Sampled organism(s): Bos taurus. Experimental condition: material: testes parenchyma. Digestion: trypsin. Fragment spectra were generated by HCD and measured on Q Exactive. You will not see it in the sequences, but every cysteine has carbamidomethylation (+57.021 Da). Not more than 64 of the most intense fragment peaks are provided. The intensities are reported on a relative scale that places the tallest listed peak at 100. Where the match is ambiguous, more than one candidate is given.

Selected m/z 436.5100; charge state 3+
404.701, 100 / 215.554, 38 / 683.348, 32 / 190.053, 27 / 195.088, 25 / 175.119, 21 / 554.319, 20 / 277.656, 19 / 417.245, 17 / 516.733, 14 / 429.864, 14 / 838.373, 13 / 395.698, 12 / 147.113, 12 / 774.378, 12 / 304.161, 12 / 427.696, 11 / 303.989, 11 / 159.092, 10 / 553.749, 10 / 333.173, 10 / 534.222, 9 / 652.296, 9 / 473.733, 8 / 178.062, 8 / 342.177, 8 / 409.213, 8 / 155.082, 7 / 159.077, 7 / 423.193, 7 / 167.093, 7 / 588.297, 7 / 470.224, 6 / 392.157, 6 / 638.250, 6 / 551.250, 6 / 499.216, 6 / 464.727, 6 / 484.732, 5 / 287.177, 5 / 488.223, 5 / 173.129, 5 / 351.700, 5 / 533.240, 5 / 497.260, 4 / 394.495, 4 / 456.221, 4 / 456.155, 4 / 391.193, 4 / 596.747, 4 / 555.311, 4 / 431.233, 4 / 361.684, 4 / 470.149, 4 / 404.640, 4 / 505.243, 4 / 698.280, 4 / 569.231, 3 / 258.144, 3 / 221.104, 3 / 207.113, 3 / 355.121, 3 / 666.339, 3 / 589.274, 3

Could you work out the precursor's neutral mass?
1306.508 Da; that is (m/z − 1.00728) times 3.

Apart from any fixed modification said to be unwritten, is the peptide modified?
Yes. The peptide carries the following: oxidation on M8.

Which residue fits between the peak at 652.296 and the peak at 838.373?
A residue mass of 186.079, that of tryptophan (W), matches the observed gap of 186.077.

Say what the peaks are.
| m/z | ion |
|---|---|
| 147.113 | y1 |
| 159.092 | imm(W) |
| 258.144 | y2-H2O |
| 423.193 | y3 |
| 456.221 | y7-CH4SO++ |
| 470.149 | b4 |
| 484.732 | y8-CH4SO++ |
| 488.223 | y7++ |
| 516.733 | y8++ |
| 533.240 | y4-H2O |
| 534.222 | y4-NH3 |
| 551.250 | y4 |
| 588.297 | y5-CH4SO |
| 596.747 | y9++ |
| 652.296 | y5 |
| 774.378 | y6-CH4SO |
| 838.373 | y6 |

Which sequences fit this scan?
DCGHWTQM(ox)EK
P(correct): 99%